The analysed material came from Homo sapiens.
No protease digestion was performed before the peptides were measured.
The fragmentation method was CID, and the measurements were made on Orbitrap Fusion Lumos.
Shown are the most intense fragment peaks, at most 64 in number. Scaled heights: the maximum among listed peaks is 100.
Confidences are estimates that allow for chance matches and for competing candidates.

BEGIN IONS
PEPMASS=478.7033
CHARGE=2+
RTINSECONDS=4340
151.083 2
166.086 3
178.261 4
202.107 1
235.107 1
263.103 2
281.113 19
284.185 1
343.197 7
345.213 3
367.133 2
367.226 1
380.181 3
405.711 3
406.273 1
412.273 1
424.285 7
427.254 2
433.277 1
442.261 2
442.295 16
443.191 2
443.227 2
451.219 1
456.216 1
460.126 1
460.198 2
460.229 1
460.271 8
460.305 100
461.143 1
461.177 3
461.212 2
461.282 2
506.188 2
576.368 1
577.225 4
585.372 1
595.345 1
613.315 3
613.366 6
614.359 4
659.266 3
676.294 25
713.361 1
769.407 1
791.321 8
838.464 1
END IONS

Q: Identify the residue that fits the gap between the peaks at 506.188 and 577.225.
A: The separation is 71.037, consistent with alanine (A) at residue mass 71.037.

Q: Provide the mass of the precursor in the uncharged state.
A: Take the m/z, subtract 1.00728, multiply what remains by 2, and you get 955.392 Da.

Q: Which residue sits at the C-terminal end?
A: Phenylalanine, written F.

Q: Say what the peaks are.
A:
166.086  y1
263.103  y2-H2O
281.113  y2
380.181  y3
451.219  y4
506.188  b4
577.225  b5
659.266  b6-NH3
676.294  b6
791.321  b7

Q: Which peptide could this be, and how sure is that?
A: DEFNAVDF - 99%

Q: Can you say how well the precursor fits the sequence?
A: Taking 478.7034 as the calculated m/z, the error equals -0.3 ppm.